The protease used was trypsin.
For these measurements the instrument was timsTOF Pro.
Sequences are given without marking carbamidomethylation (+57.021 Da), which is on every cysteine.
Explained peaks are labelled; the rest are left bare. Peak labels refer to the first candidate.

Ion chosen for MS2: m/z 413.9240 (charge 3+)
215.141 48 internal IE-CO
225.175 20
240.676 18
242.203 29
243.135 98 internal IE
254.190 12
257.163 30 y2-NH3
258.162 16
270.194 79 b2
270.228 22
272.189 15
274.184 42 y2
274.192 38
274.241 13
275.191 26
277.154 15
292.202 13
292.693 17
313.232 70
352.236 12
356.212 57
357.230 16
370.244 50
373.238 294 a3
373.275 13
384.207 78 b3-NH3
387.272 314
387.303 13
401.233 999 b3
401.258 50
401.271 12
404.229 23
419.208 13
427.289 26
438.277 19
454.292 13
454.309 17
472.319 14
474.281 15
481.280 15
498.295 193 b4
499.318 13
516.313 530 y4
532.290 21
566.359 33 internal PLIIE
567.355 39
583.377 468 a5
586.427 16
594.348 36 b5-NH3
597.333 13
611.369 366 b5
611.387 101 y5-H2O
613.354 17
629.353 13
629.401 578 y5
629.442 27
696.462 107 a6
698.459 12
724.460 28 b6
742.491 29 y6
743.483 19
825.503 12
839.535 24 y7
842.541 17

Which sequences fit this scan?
{"RIMPLIIEVR": "90%", "RIMPLIEIVR": "10%"}
These differ by one swap of neighbours.

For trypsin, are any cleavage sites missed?
The chain stayed uncut after R1, which makes 1.